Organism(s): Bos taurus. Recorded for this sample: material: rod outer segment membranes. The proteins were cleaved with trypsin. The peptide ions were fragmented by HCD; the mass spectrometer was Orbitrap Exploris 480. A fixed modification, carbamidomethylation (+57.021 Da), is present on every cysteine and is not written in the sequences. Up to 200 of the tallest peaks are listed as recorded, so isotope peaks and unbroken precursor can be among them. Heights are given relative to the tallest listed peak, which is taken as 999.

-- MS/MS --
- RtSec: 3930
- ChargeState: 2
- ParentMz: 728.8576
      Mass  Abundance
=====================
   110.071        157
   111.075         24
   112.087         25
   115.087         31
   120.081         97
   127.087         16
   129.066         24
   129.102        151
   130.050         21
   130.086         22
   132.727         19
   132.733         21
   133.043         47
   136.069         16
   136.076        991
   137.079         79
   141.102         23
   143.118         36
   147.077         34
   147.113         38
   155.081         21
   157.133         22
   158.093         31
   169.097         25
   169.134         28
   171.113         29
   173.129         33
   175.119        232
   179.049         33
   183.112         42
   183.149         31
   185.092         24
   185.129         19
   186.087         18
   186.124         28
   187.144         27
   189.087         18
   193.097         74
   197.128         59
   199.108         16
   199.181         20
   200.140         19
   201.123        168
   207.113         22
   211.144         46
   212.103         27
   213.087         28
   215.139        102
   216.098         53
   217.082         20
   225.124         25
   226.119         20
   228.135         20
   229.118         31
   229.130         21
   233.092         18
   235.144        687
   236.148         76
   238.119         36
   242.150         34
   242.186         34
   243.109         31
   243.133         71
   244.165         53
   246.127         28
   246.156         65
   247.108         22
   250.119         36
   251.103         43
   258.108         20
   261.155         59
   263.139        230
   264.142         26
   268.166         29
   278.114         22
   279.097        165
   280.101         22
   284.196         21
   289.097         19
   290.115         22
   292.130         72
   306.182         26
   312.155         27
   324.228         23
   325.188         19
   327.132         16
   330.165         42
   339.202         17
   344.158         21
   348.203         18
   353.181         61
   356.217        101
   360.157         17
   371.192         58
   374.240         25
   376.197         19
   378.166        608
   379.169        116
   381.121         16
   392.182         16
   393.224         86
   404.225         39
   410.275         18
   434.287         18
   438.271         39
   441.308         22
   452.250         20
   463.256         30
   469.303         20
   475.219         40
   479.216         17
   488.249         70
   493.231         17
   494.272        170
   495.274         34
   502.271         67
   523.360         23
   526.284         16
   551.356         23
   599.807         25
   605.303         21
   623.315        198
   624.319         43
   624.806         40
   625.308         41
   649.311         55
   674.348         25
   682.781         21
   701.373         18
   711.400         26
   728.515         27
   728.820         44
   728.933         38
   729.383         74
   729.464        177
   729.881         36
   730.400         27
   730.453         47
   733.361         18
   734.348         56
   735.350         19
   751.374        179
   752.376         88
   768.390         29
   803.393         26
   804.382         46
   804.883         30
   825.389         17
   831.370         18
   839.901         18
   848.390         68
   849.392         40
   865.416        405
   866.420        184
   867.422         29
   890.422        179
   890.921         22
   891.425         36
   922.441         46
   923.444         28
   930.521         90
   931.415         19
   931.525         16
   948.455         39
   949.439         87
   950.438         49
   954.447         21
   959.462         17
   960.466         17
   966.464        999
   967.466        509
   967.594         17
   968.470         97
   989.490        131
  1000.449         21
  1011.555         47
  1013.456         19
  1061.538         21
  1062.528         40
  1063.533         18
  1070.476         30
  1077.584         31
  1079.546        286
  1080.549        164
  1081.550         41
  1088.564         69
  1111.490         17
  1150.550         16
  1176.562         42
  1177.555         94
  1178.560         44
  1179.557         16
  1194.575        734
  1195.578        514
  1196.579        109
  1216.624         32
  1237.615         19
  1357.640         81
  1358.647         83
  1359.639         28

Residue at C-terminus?
That is arginine (R).

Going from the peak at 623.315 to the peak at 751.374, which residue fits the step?
The gap amounts to 128.059; the matching residue is glutamine (Q) at residue mass 128.059.

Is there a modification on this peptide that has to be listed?
None.

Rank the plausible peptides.
  VYDITNQETFAR (0.99)

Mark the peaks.
Imm-R-NH3 = 112.087 | Imm-F = 120.081 | Imm-Y = 136.076 | Imm-Y isotope = 137.079 | y1-NH3+ = 158.093 | y1+ = 175.119 | internal IT-CO = 187.144 | internal IT-H2O = 197.128 | internal DI-CO = 201.123 | internal IT = 215.139 | internal TN = 216.098 | internal DI = 229.118 | y2-NH3+ = 229.130 | a2+ = 235.144 | a2+ isotope = 236.148 | internal NQ = 243.109 | y2+ = 246.156 | internal YD-CO = 251.103 | internal QE = 258.108 | b2+ = 263.139 | b2+ isotope = 264.142 | internal YD = 279.097 | internal YD isotope = 280.101 | internal DIT-H2O = 312.155 | internal DIT = 330.165 | internal TNQ = 344.158 | b3-H2O+ = 360.157 | b3+ = 378.166 | b3+ isotope = 379.169 | internal YDI = 392.182 | y3+ = 393.224 | y8-NH3++ = 475.219 | internal YDIT = 493.231 | y4+ = 494.272 | y4+ isotope = 495.274 | y5-H2O+ = 605.303 | y5+ = 623.315 | y5+ isotope = 624.319 | y6-H2O+ = 733.361 | y6-NH3+ = 734.348 | y6-NH3+ isotope = 735.350 | y6+ = 751.374 | y6+ isotope = 752.376 | y7-NH3+ = 848.390 | y7-NH3+ isotope = 849.392 | y7+ = 865.416 | y7+ isotope = 866.420 | y7+ 2nd isotope = 867.422 | y8-H2O+ = 948.455 | y8-NH3+ = 949.439 | y8-NH3+ isotope = 950.438 | y8+ = 966.464 | y8+ isotope = 967.466 | y8+ 2nd isotope = 968.470 | y9-H2O+ = 1061.538 | y9-NH3+ = 1062.528 | y9-NH3+ isotope = 1063.533 | y9+ = 1079.546 | y9+ isotope = 1080.549 | y9+ 2nd isotope = 1081.550 | y10-H2O+ = 1176.562 | y10-NH3+ = 1177.555 | y10-NH3+ isotope = 1178.560 | y10-NH3+ 2nd isotope = 1179.557 | y10+ = 1194.575 | y10+ isotope = 1195.578 | y10+ 2nd isotope = 1196.579 | y11+ = 1357.640 | y11+ isotope = 1358.647 | y11+ 2nd isotope = 1359.639

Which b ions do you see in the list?
b2 and b3.